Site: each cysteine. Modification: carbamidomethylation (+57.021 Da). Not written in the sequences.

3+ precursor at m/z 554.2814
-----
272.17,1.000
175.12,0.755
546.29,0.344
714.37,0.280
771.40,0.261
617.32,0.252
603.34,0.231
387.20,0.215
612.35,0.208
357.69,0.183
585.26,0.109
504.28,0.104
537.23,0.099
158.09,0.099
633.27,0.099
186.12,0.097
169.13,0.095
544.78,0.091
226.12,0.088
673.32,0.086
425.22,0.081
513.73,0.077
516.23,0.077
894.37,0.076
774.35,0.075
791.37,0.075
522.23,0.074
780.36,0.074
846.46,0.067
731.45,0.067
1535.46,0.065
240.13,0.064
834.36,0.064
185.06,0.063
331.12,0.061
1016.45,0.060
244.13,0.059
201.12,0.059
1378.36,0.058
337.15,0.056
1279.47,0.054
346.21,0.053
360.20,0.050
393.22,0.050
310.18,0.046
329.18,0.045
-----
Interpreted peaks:
y3+	346.21
y5+	546.29
y6+	617.32
y7+	714.37
y7++	357.69
y8+	771.40
b3+	331.12
b7+	791.37
y2-NH3+	201.12
y3-NH3+	329.18
b7-NH3+	774.35
internal GPA	226.12
internal PAA	240.13
Top candidate: TNDFKGQVGPAAEQAK 90%
Calculated monoisotopic mass: 1659.8216 Da
Intensity explained: 29%
Backbone bonds with an ion: 7 of 15
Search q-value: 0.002
Protein: Apolipoprotein A-I (APOA1, B5XBH3)
Organism: Salmo salar
Neutral mass: 1659.822 Da

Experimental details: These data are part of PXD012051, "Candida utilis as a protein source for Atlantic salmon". The sample comes from Salmo salar. Protein digestion was performed with trypsin. Spectra from Q Exactive.